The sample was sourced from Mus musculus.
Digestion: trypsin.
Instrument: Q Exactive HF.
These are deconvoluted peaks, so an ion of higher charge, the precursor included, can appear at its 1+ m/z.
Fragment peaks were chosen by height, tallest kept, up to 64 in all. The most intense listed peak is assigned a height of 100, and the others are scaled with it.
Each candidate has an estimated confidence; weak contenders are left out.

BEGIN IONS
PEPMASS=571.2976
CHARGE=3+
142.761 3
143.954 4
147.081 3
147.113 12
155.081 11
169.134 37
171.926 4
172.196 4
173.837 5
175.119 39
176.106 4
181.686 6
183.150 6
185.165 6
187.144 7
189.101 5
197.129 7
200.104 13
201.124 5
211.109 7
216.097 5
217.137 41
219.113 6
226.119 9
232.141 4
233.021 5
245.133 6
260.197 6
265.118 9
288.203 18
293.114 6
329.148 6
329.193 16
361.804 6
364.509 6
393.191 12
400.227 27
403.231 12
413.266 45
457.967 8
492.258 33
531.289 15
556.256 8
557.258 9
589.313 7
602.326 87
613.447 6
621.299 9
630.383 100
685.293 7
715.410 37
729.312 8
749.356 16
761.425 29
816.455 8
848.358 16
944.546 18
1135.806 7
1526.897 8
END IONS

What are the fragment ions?
175.119	y1 +R
403.231	y3 +LD
531.289	y4 +Q
602.326	y5 +A
715.410	y6 +L
816.455	y7 +T
749.356	b7

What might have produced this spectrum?
KYGTNANFTLAQLDR
Conf.: near certain

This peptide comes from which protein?
Putative gag-pol protein (gag-pol, A0A346I7J8), residues 236 to 250; it is shared, with other genes numbering 1.